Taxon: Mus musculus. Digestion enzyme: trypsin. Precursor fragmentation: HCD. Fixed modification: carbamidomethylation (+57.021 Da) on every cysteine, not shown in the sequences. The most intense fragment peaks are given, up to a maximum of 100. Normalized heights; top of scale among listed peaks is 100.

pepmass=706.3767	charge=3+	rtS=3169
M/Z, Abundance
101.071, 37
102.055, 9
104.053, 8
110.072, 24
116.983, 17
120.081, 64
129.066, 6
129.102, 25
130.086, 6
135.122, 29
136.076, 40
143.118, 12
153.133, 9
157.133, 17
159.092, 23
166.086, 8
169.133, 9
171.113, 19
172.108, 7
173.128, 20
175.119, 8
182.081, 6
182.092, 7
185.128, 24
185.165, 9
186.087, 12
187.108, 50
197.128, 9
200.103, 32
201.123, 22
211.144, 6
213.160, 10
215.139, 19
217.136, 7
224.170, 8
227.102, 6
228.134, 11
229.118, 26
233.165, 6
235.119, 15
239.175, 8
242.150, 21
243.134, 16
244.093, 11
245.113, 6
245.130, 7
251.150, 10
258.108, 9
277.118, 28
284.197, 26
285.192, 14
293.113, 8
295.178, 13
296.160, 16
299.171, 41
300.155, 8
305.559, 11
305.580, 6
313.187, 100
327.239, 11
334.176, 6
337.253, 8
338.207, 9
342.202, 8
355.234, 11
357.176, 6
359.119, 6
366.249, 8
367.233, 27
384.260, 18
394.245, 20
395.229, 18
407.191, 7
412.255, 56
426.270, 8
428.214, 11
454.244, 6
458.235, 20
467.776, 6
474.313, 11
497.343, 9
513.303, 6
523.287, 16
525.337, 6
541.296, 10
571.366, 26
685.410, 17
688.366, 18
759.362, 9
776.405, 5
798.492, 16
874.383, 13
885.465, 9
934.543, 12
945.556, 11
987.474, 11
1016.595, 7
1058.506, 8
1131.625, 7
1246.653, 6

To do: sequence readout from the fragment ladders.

For the precursor at m/z 706.3767 in charge state 3+, the neutral mass is 2116.108 Da.

y fragments, read from the C-terminus, starting with one water and one proton (19.018):
y1 153.133: +134.115 = K(+6.02)
y2 224.170: +71.037 = A
y3 337.253: +113.083 = L/I
y4 474.313: +137.060 = H
y5 571.366: +97.053 = P
y6 685.410: +114.044 = N
y7 798.492: +113.082 = L/I
y8 945.556: +147.064 = F
y9 1016.595: +71.039 = A
y10 1131.625: +115.030 = D
y11 1246.653: +115.028 = D
Going from the last y ion to the whole peptide (MH+): 870.46 = residues not identified by this step

Beginning at a proton (1.007), read the b ions from the N-terminus:
b2 171.113: +170.106 = a gap that fits A + V, or G + L/I (order open)
b3 299.171: +128.058 = Q

Between the cleavages of b 299.171 and y 1246.653, by the precursor mass: 572.30 = residues not identified by this step

These steps get as far as {170.106}Q{572.30}DDAFLNPHLAK[Label:13C(6)], leaving the gaps open. I and L are not distinguished.

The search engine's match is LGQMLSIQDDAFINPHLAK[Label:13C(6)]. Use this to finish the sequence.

170.106: LG, 170.106 by calculation
572.30: MLSIQ, 572.299 by calculation
Peptide mass: 2116.108 Da (calculated).

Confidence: probable
Ion assignments: 101.071 (immonium Q), 104.053 (immonium M), 110.072 (immonium H), 120.081 (immonium F), 135.122 (y1-18), 143.118 (a2), 153.133 (y1), 169.133 (y3^2), 171.113 (b2), 224.170 (y2), 299.171 (b3), 337.253 (y3), 474.313 (y4), 571.366 (y5), 685.410 (y6), 798.492 (y7), 945.556 (y8), 1016.595 (y9), 1131.625 (y10), 1246.653 (y11)